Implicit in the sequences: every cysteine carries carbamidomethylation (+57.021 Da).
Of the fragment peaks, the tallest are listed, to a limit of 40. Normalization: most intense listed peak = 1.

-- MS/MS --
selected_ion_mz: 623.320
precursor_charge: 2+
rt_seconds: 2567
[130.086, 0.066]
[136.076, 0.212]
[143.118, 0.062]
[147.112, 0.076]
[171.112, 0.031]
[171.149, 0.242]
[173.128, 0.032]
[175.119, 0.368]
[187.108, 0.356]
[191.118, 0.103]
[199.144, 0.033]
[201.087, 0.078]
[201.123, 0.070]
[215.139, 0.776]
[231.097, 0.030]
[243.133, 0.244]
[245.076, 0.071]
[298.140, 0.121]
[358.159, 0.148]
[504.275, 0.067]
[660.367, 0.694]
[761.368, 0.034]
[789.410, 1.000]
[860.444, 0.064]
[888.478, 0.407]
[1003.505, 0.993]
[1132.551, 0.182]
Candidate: IQ(+0.98)N(+0.98)VEGVEVTR
Probability: 0.99
Modified residues: deamidation on Q2 and deamidation on N3
Formula: C52H88N14O21
Calculated mass: 1244.6248 Da
Explained intensity: 77%
Bonds covered: 7 of 10
Observed mass: 1244.625 Da
Annotated peaks:
789.410,y7
1003.505,y9
215.139,a2
660.367,y6
888.478,y8
175.119,y1
243.133,b2
1132.551,y10
358.159,b3
245.076,internal Q(+0.98)N(+0.98)
201.123,internal VT
504.275,y4
173.128,internal VT-CO

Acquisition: The enzyme used for digestion was trypsin. Which instrument? Q Exactive.